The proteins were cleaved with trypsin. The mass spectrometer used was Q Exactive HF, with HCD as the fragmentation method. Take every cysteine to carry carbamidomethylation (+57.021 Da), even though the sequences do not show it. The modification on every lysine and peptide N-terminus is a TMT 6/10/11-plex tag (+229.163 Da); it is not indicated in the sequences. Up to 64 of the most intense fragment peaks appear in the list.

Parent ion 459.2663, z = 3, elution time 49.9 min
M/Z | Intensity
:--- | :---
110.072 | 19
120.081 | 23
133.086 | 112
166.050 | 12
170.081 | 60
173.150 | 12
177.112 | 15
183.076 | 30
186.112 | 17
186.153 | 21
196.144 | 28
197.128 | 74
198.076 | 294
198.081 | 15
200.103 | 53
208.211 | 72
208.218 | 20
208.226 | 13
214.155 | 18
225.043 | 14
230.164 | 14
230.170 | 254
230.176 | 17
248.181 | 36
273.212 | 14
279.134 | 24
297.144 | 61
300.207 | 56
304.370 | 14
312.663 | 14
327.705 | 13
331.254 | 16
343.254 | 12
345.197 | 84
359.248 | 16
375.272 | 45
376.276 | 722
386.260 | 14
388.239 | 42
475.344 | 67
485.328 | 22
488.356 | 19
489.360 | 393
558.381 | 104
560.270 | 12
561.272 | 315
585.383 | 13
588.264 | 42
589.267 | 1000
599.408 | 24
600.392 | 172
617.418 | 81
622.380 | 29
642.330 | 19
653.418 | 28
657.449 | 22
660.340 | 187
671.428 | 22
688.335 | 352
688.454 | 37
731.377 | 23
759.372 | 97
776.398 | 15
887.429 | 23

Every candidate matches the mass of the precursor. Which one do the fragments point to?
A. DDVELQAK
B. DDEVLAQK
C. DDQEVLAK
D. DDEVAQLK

The answer is DDEVAQLK, option D. The b and y ion matches total 4 for A, 5 for B, 2 for C and 9 for D.

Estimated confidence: firm, 99%
Peak labels: int(AQ) (200.10) | whole tag (230.17) | b1 (345.20) | y1-NH3 (359.25) | y1 (376.28) | y2 (489.36) | a3 (561.27) | b3 (589.27) | y3-H2O (599.41) | y3-NH3 (600.39) | y3 (617.42) | a4 (660.34) | y4-NH3 (671.43) | b4 (688.34) | y4 (688.45) | a5 (731.38) | b5 (759.37) | b6 (887.43)